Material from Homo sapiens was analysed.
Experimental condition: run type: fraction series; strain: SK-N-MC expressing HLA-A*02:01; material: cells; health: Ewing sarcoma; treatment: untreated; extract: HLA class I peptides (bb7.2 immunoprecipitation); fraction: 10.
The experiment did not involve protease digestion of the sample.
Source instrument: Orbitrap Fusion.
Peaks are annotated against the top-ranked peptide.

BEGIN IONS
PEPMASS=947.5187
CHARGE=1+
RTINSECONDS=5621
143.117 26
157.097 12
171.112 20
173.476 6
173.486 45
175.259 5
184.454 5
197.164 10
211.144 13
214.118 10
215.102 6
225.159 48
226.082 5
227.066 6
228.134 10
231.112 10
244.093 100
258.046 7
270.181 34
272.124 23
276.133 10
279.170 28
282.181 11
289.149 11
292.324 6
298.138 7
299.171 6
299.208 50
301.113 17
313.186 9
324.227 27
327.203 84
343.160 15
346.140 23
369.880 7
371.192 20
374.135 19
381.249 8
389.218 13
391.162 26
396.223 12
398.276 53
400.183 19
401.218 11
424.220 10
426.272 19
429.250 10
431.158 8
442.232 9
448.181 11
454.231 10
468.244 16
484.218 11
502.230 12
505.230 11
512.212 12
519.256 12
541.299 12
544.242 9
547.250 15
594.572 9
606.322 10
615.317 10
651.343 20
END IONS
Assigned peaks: {"y2": 279.170, "b2": 171.112, "b3": 270.181, "b4": 327.203, "b5": 426.272, "b6": 541.299, "y3-H2O": 389.218, "y4-NH3": 505.230, "b7-H2O": 651.343, "a2": 143.117, "a4": 299.208, "a5": 398.276, "GVD internal": 272.124, "VDQ internal": 343.160, "VGVD internal": 371.192, "DQF internal": 391.162, "GVDQ internal": 400.183}
Possible identities: {"GLVGVDQFL": 0.98}
Elemental formula: C44H70N10O13
Monoisotopic mass: 946.5124 Da
Explained intensity: 42%
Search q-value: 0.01
Protein: Elongation factor 2 (EEF2, P13639)
Organism: Homo sapiens